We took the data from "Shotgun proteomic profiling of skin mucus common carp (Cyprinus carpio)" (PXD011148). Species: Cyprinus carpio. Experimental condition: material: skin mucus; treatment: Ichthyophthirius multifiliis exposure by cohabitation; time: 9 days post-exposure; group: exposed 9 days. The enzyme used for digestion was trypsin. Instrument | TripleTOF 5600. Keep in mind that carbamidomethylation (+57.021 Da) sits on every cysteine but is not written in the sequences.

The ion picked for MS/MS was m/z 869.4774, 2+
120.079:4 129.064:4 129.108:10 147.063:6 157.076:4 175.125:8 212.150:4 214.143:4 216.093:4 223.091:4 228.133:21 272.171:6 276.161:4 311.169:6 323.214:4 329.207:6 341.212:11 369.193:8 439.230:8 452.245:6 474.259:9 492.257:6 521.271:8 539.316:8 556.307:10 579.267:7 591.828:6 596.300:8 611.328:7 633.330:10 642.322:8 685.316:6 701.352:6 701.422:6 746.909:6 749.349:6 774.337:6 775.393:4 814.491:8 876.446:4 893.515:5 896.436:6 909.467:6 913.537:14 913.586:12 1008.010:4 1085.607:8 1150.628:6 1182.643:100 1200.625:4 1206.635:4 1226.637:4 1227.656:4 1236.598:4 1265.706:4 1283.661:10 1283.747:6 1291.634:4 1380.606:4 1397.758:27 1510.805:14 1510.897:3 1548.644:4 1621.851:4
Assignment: VQLNTPGDVLNIAEVR
Estimated confidence: very likely
Molecular formula: C75H128N22O25 | Precursor error: -1.1 ppm | Matched intensity: 48% | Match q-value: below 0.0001 | Neutral mass: 1736.940 Da
Peak annotations:
474.259: y4
814.491: y7
913.537: y8
1085.607: y10
1182.643: y11
591.828: y11++
1397.758: y13
1510.805: y14
228.133: b2
341.212: b3
556.307: b5
1265.706: y12-H2O
746.909: y14-H2O++
1621.851: y15-NH3
323.214: b3-H2O
596.300: int. PGDVLN